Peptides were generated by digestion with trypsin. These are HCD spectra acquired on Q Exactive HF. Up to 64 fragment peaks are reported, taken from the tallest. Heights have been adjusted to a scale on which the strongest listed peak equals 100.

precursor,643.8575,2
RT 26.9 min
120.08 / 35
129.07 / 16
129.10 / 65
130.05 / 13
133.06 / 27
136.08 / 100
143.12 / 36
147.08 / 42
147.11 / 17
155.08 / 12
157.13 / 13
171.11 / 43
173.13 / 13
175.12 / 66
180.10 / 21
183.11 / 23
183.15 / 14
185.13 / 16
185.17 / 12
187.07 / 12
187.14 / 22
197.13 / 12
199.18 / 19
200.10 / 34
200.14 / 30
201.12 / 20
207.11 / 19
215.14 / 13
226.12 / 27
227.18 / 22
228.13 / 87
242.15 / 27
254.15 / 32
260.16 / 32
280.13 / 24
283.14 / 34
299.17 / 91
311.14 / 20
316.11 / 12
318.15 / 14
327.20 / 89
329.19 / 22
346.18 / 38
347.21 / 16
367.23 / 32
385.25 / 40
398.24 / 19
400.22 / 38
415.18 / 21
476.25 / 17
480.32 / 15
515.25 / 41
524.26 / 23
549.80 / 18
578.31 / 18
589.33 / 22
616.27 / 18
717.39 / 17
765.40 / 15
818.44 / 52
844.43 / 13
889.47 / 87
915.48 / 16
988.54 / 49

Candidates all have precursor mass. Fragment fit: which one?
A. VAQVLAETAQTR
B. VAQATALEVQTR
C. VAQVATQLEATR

(C)
The b and y ions that match come to 6 for A, 4 for B and 11 for C.

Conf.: 0.99
Marked peaks:
| m/z | ion |
|---|---|
| 175.12 | y1 +R |
| 347.21 | y3 +AT |
| 476.25 | y4 +E |
| 589.33 | y5 +L |
| 717.39 | y6 +Q |
| 818.44 | y7 +T |
| 889.47 | y8 +A |
| 988.54 | y9 +V |
| 171.11 | b2 +VA |
| 299.17 | b3 +Q |
| 398.24 | b4 +V |
| 329.19 | y3-H2O |
| 549.80 | y10-H2O++ |
| 143.12 | a2 |
| 400.22 | internal QVAT |